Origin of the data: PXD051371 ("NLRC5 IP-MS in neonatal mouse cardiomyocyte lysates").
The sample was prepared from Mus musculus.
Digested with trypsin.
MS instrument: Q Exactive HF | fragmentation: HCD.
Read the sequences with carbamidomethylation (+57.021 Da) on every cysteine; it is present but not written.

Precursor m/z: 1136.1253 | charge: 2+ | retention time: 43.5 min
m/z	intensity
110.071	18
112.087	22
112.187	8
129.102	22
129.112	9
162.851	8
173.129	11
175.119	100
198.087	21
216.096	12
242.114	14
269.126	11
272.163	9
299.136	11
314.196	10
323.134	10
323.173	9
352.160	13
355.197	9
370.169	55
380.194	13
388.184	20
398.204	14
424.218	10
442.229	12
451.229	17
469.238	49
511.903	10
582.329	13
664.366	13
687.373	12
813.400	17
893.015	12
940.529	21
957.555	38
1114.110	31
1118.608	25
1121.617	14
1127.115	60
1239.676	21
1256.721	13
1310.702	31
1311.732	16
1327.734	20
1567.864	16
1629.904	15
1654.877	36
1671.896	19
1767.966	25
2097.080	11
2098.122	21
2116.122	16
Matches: {"AGSATVLSGSIAGLEGGSQLALRR": "90%"}
Modified residues: none
Theoretical neutral mass: 2270.2343 Da
Backbone bonds with an ion: 9 of 23
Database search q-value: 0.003
Protein's organism: Mus musculus
Neutral mass: 2270.236 Da
Fragment annotation:
ion	m/z
imm(R-NH3)	112.09
imm(R)	129.11
y1	175.12
b3-H2O	198.09
b3	216.10
b4-H2O	269.13
y2-NH3	314.20
b5-H2O	370.17
b5	388.18
b6-H2O	469.24
b7-H2O	582.33
y13 2+	664.37
b8	687.37
b10-H2O	813.40
y18 2+	893.02
y9-NH3	940.53
y9	957.56
precursor-H2O 2+	1127.12
y12-NH3	1239.68
y12	1256.72
y13-NH3	1310.70
y13	1327.73
y16-NH3	1567.86
y17-NH3	1654.88
y17	1671.90
y18-NH3	1767.97